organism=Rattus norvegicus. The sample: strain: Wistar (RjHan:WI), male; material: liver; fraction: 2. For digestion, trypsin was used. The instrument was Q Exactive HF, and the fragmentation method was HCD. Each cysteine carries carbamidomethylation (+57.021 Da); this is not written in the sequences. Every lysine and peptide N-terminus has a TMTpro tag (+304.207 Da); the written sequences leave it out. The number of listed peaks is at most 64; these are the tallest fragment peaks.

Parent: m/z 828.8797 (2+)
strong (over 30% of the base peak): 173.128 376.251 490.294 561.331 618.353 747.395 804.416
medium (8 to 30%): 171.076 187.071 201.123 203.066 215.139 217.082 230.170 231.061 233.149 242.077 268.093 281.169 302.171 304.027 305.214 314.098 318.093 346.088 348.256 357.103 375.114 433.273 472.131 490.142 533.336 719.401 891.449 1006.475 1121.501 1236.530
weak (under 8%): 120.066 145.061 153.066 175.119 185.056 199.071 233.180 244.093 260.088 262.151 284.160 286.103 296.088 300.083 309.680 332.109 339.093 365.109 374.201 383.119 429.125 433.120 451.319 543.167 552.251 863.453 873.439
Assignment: AGGAGEGSDDDTSLT
Reliability: 0.99
Theoretical neutral mass: 1655.7447 Da
Intensity explained: 82%
Order not shown by the fragments: T12-S13
Fragment annotation:
m/z 120.07: y1 +T
m/z 233.15: y2 +L
m/z 376.25: b1 +A
m/z 433.27: b2 +G
m/z 490.29: b3 +G
m/z 561.33: b4 +A
m/z 618.35: b5 +G
m/z 747.40: b6 +E
m/z 804.42: b7 +G
m/z 891.45: b8 +S
m/z 1006.48: b9 +D
m/z 1121.50: b10 +D
m/z 1236.53: b11 +D
m/z 215.14: y2-H2O
m/z 302.17: y3-H2O
m/z 873.44: b8-H2O
m/z 348.26: a1
m/z 533.34: a4
m/z 719.40: a6
m/z 863.45: a8
m/z 145.06: int GS
m/z 173.13: int SL-CO
m/z 185.06: int SD-H2O
m/z 187.07: int GE
m/z 199.07: int DT-H2O
m/z 201.12: int SL
m/z 203.07: int SD
m/z 217.08: int DT
m/z 231.06: int DD
m/z 242.08: int GSD-H2O
m/z 244.09: int GEG
m/z 260.09: int GSD
m/z 300.08: int SDD-H2O
m/z 314.10: int DDT-H2O
m/z 318.09: int SDD
m/z 332.11: int DDT
m/z 346.09: int DDD
m/z 375.11: int GSDD
m/z 433.12: int SDDD
m/z 305.21: whole tag